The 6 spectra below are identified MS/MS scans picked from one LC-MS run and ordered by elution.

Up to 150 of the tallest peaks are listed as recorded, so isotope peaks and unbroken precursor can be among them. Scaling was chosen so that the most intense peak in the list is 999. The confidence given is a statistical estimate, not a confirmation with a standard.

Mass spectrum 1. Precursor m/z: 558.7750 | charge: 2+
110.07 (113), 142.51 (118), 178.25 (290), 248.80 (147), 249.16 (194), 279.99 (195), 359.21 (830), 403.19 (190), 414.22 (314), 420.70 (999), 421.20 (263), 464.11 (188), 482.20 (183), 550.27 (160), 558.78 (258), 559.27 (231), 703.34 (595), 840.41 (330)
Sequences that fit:
- YLHQTDPSR | probable, 90%
Share of listed intensity explained: 68%
Bonds covered: 3 of 8
Observed mass: 1115.535 Da
Fragment assignments: 110.07 imm(H) | 249.16 a2 | 359.21 y3 | 414.22 b3 | 420.70 y7^2+ | 421.20 y7^2+ iso1 | 482.20 internal HQTD | 703.34 y6 | 840.41 y7

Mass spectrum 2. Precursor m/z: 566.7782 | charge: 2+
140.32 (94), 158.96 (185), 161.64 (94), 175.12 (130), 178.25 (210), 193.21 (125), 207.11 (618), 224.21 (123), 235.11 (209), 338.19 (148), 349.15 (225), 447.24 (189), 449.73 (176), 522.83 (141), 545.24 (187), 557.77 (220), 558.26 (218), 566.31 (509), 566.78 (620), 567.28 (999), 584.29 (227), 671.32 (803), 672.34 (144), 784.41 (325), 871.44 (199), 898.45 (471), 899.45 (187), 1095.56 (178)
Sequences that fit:
- SFNLSHNASR | secure, 99%
Share of listed intensity explained: 57%
Bonds covered: 6 of 9
Observed mass: 1131.542 Da
Fragment assignments: 175.12 y1 | 207.11 a2 | 235.11 b2 | 338.19 internal LSH | 349.15 b3 | 447.24 y4 | 449.73 y8^2+ | 558.26 precursor-17^2+ | 566.78 precursor^2+ | 584.29 y5 | 671.32 y6 | 784.41 y7 | 898.45 y8 | 899.45 y8 iso1

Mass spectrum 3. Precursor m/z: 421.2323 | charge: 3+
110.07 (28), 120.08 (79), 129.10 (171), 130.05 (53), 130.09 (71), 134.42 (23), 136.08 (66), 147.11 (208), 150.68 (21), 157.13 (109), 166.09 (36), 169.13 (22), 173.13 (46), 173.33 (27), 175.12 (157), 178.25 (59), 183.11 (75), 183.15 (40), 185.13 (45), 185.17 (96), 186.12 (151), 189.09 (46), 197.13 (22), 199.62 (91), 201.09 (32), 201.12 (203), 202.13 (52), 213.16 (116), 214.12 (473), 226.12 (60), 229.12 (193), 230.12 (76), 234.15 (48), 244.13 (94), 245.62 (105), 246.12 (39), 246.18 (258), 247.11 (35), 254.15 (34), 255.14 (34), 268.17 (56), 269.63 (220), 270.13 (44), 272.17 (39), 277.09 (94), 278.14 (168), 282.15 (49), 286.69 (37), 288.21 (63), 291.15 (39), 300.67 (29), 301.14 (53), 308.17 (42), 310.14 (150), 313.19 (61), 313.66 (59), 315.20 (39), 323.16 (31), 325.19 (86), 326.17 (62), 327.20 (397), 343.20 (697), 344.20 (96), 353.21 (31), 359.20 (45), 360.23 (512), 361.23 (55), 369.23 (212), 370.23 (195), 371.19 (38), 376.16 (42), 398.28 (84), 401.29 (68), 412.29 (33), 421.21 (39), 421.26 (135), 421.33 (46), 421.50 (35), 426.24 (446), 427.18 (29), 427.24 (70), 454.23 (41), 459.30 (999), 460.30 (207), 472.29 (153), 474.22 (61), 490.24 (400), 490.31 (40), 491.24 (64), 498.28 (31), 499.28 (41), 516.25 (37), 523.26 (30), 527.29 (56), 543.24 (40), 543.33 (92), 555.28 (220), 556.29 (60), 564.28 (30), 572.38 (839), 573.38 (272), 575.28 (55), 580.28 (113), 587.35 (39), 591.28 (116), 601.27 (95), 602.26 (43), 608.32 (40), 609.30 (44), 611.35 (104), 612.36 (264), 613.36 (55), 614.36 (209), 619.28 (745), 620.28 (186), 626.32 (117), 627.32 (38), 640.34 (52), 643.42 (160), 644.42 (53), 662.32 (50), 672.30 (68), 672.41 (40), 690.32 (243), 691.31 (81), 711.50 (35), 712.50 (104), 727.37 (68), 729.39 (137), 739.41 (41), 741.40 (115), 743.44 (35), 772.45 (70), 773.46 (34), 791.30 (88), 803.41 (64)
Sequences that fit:
- KDVM[Oxidation]EAIVNVK | secure, 99%
Share of listed intensity explained: 63%
Bonds covered: 9 of 10
Observed mass: 1260.675 Da
Fragment assignments: 129.10 y1-18 | 130.09 y1-17 | 147.11 y1 | 157.13 internal AI-28 | 185.13 internal AI | 185.17 internal IV-28 | 186.12 internal VN-28 | 201.09 internal EA | 213.16 internal IV | 214.12 internal VN | 226.12 b2-18 | 244.13 b2 | 245.62 b4^2+ | 246.12 b4^2+ iso1 | 246.18 y2 | 277.09 internal M[Oxidation]E | 286.69 y5^2+ | 301.14 b5-18^2+ | 310.14 b5^2+ | 313.19 internal VNV | 315.20 a3 | 325.19 b3-18 | 326.17 b3-17 | 327.20 internal IVN | 343.20 b3 | 344.20 b3 iso1 | 360.23 y3 | 361.23 y3 iso1 | 376.16 internal VM[Oxidation]E | 426.24 b4-64 | 427.24 b4-64 iso1 | 459.30 y4 | 460.30 y4 iso1 | 490.24 b4 | 491.24 b4 iso1 | 555.28 b5-64 | 556.29 b5-64 iso1 | 572.38 y5 | 573.38 y5 iso1 | 591.28 a5 | 601.27 b5-18 | 602.26 b5-17 | 619.28 b5 | 620.28 b5 iso1 | 626.32 b6-64 | 627.32 b6-64 iso1 | 643.42 y6 | 644.42 y6 iso1 | 662.32 a6 | 672.30 b6-18 | 690.32 b6

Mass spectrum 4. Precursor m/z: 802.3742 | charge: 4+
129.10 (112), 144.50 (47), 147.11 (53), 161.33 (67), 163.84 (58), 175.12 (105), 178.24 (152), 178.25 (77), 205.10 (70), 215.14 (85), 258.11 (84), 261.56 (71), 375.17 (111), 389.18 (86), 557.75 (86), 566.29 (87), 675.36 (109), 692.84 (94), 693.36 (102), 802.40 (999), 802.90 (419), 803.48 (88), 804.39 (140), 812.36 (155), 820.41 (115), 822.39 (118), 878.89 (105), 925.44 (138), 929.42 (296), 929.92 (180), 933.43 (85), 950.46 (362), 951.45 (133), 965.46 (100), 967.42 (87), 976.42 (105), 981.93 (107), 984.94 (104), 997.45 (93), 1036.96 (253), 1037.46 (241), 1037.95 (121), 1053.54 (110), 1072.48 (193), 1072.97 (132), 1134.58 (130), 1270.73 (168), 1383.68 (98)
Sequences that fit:
- ELEHLAEQLASQTDEESQDKLMDVYER | secure, 99%
Share of listed intensity explained: 42%
Bonds covered: 12 of 26
Observed mass: 3205.468 Da
Fragment assignments: 175.12 y1 | 215.14 a2 | 566.29 y4 | 693.36 b6 | 804.39 b7-18 | 812.36 y6 | 822.39 b7 | 878.89 y14^2+ | 925.44 y7 | 929.42 y15^2+ | 929.92 y15^2+ iso1 | 933.43 b8-17 | 950.46 b8 | 984.94 y16-17^2+ | 1036.96 y17^2+ | 1037.46 y17^2+ iso1 | 1053.54 y8 | 1072.48 y18^2+ | 1134.58 b10

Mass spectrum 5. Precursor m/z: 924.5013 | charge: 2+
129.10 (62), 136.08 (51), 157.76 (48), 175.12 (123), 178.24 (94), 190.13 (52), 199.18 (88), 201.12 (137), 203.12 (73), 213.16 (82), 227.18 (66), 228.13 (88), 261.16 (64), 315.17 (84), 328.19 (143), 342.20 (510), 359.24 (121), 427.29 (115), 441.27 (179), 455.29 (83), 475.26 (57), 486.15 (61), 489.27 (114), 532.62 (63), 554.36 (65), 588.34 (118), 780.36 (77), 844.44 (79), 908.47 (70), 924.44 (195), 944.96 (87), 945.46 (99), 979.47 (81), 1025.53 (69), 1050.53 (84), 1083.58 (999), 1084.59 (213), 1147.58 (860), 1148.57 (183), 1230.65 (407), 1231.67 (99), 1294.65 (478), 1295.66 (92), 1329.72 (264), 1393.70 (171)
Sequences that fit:
- LLDIVFPAASTM[Oxidation]VDIAR | secure, 99%
Share of listed intensity explained: 75%
Bonds covered: 10 of 16
Observed mass: 1846.988 Da
Fragment assignments: 175.12 y1 | 199.18 a2 | 213.16 internal IV | 227.18 b2 | 328.19 internal DIV | 342.20 b3 | 359.24 y3 | 427.29 a4 | 441.27 internal LDIV | 455.29 b4 | 475.26 internal DIVF | 554.36 b5 | 908.47 y8 | 979.47 y9 | 1050.53 y10 | 1083.58 y11-64 | 1084.59 y11-64 iso1 | 1147.58 y11 | 1148.57 y11 iso1 | 1230.65 y12-64 | 1294.65 y12 | 1295.66 y12 iso1 | 1329.72 y13-64 | 1393.70 y13

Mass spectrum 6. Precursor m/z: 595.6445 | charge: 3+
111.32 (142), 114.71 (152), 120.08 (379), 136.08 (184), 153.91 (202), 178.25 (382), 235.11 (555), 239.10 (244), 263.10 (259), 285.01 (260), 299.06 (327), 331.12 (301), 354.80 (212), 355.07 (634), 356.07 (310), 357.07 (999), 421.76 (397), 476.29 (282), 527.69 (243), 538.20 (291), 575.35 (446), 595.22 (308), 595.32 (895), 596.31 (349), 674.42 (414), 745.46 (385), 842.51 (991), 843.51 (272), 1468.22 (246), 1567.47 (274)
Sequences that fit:
- DFAFSFDIPAVVSTIR | probable, 90%
Share of listed intensity explained: 36%
Bonds covered: 6 of 15
Observed mass: 1783.912 Da
Fragment assignments: 120.08 imm(F) | 235.11 a2 | 263.10 b2 | 421.76 y8^2+ | 476.29 y4 | 575.35 y5 | 674.42 y6 | 745.46 y7 | 842.51 y8

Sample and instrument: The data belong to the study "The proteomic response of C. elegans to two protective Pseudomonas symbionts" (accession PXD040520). Species of origin: Caenorhabditis elegans. Sample details: material: whole body; genotype: wild type; treatment: Escherichia coli OP50 (control); time: 12 h post L4 (young adult); medium: peptone-free medium plates. Proteolysis was carried out with trypsin. Fragment spectra were generated by HCD and measured on Orbitrap Fusion Lumos.